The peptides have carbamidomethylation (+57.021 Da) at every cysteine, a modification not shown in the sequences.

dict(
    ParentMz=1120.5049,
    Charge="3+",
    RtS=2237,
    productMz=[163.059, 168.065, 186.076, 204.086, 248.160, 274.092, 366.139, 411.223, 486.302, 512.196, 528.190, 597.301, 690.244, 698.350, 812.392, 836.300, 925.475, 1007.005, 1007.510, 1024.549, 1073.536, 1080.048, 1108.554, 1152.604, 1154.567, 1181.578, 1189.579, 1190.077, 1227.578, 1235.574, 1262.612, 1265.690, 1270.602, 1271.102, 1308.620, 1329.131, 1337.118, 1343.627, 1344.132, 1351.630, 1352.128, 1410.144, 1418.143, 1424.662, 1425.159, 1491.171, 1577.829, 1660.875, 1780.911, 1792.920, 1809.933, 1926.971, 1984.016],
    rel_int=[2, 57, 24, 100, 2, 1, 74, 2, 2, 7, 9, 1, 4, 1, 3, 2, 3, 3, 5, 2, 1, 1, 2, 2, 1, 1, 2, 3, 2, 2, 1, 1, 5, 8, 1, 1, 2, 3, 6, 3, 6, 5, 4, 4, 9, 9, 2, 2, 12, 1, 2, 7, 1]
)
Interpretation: LNDTTLQVLNTWYTK with an N-glycan of about 1550 Da, composition not settled, probability 0.90
Ion assignments: 168.065 HexNAc-2H2O | 186.076 HexNAc-H2O | 204.086 HexNAc | 248.160 y2 | 366.139 HexHexNAc | 411.223 y3 | 512.196 HexHexNAcFuc | 528.190 Hex2HexNAc | 597.301 y4 | 698.350 y5 | 812.392 y6 | 925.475 y7 | 1007.005 Y1++ | 1007.510 y8-NH3 | 1024.549 y8 | 1080.048 Y1+Fuc++ | 1108.554 Y2++ | 1152.604 y9 | 1181.578 Y2+Fuc++ | 1189.579 Y3++ | 1190.077 Y3++ isotope | 1265.690 y10 | 1270.602 Y4++ | 1271.102 Y4++ isotope | 1351.630 Y5++ | 1352.128 Y5++ isotope | 1809.933 Y0

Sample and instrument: The protease used was trypsin. Fragmentation | HCD.